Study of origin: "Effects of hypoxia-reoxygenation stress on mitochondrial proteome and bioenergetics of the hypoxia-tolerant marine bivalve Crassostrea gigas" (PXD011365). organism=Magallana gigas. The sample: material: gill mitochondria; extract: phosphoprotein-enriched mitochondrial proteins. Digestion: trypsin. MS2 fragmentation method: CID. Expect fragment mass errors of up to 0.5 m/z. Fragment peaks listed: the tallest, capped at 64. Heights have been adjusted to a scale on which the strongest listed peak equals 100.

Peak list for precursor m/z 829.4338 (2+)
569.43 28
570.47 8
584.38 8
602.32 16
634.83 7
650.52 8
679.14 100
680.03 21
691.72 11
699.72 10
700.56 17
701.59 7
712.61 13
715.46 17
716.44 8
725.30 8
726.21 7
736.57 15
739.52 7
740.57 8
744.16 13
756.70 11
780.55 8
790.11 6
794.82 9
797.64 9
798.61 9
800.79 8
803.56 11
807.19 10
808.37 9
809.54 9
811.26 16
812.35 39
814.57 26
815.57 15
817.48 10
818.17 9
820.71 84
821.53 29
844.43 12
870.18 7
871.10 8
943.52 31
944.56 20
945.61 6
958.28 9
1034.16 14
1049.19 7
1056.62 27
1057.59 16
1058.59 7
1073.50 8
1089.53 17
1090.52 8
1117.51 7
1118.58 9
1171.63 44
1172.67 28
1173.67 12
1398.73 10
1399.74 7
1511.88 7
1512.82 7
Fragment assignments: 569.43 y5; 700.56 y6; 814.57 y7; 943.52 y8; 1056.62 y9; 1171.63 y10; 650.52 y11++; 679.14 y12++; 736.57 y13++; 602.32 b5; 715.46 b6; 844.43 b7; 1089.53 b9; 1398.73 b12; 1511.88 b13; 584.38 b5-H2O; 820.71 precursor-H2O++; 570.47 y5 iso1; 701.59 y6 iso1; 716.44 b6 iso1; 815.57 y7 iso1; 944.56 y8 iso1; 1057.59 y9 iso1; 1090.52 b9 iso1; 1172.67 y10 iso1; 1399.74 b12 iso1; 1512.82 b13 iso1
Best candidate: WDGKDIENMPVLIK
Assignment confidence: almost certain
Also possible: -
Modified residues: none
Formula: C75H120N18O22S
Calculated monoisotopic mass: 1656.8545 Da
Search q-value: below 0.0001
Observed mass: 1656.853 Da